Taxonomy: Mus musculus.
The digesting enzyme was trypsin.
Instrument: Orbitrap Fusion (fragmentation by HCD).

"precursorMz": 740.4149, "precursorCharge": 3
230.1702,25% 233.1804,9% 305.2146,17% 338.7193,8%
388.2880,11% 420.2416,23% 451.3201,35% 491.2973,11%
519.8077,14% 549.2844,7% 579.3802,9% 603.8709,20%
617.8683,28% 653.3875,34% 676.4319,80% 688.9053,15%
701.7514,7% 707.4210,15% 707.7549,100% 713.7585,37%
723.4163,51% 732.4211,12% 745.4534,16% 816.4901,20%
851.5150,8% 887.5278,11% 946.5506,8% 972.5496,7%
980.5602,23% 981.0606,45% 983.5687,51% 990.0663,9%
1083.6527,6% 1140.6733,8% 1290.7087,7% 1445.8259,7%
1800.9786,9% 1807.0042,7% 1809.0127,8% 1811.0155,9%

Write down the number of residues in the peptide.
It has 12 residues.

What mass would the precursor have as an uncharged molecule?
The m/z less the proton mass (1.00728), all multiplied by 3, is 2218.223 Da.

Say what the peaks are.
y1	451.3201
y2	579.3802
y3	676.4319
y3++	338.7193
b1	420.2416
b2	549.2844
b3++	491.2973
b4++	519.8077
b6++	617.8683
b7++	653.3875
b8++	688.9053
y4-H3PO4	745.4534
y5-H3PO4	816.4901
y6-H3PO4	887.5278
y8-H3PO4	1083.6527
y9-H3PO4	1140.6733
y11-H3PO4++	851.5150
b9-H3PO4	1445.8259
b9-H3PO4++	723.4163
precursor-H3PO4+++	707.7549
tag ion	305.2146

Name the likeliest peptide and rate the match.
[TMTpro]-DEK[TMTpro]GPVAAS[Phospho]PQK[TMTpro] [high]

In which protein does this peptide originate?
A-kinase anchor protein 5 (Akap5, D3YVF0), residues 14 to 25.

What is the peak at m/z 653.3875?
At m/z 653.3875: b7++, corresponding to the first 7 residues (DEKGPVA), charge 2+.

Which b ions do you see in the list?
b1, b2, b3, b4, b6, b7 and b8.